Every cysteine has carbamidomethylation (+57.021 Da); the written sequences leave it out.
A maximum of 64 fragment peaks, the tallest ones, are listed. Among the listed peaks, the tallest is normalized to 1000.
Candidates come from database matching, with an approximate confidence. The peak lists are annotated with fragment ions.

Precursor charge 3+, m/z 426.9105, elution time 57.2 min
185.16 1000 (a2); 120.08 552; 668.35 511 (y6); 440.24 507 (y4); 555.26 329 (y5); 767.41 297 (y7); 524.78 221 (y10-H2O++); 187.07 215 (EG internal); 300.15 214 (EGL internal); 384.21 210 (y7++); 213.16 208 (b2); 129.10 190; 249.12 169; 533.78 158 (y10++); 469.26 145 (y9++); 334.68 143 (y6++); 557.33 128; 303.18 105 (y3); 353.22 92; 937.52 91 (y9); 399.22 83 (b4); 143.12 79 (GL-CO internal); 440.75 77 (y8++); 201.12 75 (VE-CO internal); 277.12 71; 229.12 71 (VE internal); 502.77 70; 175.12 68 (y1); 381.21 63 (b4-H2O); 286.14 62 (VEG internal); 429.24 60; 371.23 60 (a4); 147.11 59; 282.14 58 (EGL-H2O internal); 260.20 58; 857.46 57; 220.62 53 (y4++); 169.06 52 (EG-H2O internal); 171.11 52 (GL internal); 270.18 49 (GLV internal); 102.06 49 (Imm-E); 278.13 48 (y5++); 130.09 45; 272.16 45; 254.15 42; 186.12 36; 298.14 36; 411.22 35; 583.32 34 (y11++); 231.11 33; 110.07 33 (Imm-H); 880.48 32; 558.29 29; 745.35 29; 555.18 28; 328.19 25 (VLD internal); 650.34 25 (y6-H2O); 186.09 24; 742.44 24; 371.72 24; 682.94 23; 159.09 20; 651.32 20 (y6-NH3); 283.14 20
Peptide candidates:
#1 LVEGLVLDHGAR 0.99
Modified residues: none
Explained intensity: 73%
Protein match: T-complex protein 1 subunit zeta (AXG93_777s1070, A0A176VNV5)
Protein positions: 277-288
Precursor neutral mass: 1277.710 Da

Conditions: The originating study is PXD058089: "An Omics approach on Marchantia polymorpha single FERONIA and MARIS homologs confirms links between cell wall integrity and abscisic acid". The sample under study is from Marchantia polymorpha. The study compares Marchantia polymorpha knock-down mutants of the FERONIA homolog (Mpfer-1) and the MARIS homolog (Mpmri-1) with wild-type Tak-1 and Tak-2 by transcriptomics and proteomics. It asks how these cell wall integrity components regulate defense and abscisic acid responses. Proteolytic enzyme: trypsin. These are HCD spectra acquired on Q Exactive Plus.